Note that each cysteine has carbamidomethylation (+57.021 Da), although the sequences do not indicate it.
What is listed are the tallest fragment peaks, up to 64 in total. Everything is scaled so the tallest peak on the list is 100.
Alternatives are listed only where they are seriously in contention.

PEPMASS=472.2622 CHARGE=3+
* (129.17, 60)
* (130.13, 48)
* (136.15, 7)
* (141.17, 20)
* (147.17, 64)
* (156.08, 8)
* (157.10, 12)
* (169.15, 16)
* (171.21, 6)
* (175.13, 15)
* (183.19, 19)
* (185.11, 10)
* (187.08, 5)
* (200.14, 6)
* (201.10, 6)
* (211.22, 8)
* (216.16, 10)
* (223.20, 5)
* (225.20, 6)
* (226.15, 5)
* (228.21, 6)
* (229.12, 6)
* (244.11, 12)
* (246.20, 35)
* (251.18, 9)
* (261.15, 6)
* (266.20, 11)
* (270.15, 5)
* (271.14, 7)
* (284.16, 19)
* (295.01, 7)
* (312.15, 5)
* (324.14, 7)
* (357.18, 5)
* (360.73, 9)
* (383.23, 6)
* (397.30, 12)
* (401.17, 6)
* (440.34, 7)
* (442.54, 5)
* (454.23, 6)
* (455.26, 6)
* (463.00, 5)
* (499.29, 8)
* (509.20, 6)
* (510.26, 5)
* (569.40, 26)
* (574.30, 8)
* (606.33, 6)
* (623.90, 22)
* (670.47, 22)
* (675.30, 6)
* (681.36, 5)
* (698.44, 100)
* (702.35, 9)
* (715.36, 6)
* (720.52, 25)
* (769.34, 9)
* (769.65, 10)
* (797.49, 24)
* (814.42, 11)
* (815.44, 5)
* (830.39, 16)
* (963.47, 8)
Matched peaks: y1-H2O at 129.17; a2 at 141.17; y1 at 147.17; b2 at 169.15; a3 at 228.21; y2-H2O at 266.20; y2 at 284.16; y6 2+ at 360.73; y3 at 397.30; b5-NH3 at 454.23; y11 2+ at 623.90; y6 at 720.52
Best match: APSQSSHPLILHK
Confidence in the match: 0.99
Chemical formula: C63H103N19O18
Calculated monoisotopic mass: 1413.7728 Da
Mass error: -5.7 ppm
Bond coverage: 5 of 12
Source protein: Phosphoribosyltransferase domain-containing protein (AB1Y20_004650, A0AB34IZE1)
Location: 2-14
Observed mass: 1413.765 Da
Residues whose order the peaks leave open: A1-P2, S3-H7, P8-I10

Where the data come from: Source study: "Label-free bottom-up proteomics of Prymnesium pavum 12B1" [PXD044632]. The sample was prepared from Prymnesium parvum. Sample details: strain: 12B1; material: lyophilized cell pellet; extract: tryptic peptides (urea/SDS lysate). Enzyme used for proteolysis: trypsin. Instrument: Orbitrap Fusion, HCD. Fragment m/z values are accurate only to about 0.5.